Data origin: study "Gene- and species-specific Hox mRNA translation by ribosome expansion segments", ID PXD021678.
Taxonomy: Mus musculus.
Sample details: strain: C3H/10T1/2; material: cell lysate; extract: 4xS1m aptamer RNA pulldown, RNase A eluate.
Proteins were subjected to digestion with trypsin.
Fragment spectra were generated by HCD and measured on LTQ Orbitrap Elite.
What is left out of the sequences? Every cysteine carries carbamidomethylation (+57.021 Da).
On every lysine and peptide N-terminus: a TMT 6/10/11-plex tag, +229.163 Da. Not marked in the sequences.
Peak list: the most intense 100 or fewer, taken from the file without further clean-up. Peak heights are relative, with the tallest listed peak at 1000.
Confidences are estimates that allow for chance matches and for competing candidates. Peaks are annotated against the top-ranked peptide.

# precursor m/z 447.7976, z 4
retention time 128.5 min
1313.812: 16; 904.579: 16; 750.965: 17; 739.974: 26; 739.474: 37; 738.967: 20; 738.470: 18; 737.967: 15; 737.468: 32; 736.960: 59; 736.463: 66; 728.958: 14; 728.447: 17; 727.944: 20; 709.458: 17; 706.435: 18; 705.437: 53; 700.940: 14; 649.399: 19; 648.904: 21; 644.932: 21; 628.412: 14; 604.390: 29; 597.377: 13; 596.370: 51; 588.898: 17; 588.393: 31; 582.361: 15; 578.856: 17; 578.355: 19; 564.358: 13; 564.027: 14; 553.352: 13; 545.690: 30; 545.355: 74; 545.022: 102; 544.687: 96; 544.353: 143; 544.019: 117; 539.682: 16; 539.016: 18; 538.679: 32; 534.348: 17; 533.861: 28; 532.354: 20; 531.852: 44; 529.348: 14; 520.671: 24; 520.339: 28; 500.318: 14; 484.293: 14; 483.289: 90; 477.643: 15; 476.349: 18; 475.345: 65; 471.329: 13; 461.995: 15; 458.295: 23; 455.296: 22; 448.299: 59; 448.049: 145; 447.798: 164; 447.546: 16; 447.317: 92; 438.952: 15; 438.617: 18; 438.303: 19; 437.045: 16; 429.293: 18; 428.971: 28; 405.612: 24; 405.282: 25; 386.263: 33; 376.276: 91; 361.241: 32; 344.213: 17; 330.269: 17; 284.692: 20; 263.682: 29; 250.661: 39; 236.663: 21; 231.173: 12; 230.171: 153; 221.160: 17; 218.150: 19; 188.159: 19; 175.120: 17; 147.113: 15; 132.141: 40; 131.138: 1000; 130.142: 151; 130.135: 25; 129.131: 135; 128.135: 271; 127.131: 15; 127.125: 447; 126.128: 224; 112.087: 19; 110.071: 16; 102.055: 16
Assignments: 102.055 -> imm. E; 112.087 -> imm. R-NH3; 126.128 -> reporter; 127.125 -> reporter; 127.131 -> reporter; 128.135 -> reporter; 129.131 -> reporter; 130.135 -> reporter; 130.142 -> reporter; 131.138 -> reporter; 132.141 -> reporter isotope; 230.171 -> whole tag; 231.173 -> whole tag isotope; 250.661 -> b2 2+; 344.213 -> b1; 376.276 -> y1; 438.617 -> b7 3+; 438.952 -> b7 3+ isotope; 447.798 -> p 4+; 448.049 -> p 4+ isotope; 448.299 -> p 4+ 2nd isotope; 475.345 -> y2; 476.349 -> y2 isotope; 483.289 -> b2-NH3; 484.293 -> b2-NH3 isotope; 500.318 -> b2; 531.852 -> y5 2+; 532.354 -> y5 2+ isotope; 533.861 -> b5-NH3 2+; 588.393 -> y6 2+; 588.898 -> y6 2+ isotope; 596.370 -> b3-NH3; 597.377 -> b3-NH3 isotope; 604.390 -> y3; 644.932 -> y7 2+; 648.904 -> b7-NH3 2+; 705.437 -> y4; 706.435 -> y4 isotope; 709.458 -> b4-NH3; 1313.812 -> b7
Rank 1: NRIIKTEVK
Certainty: high, 99%
Lower-ranked matches: nothing close
Explained intensity: 67%
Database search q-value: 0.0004
Measured neutral mass: 1787.161 Da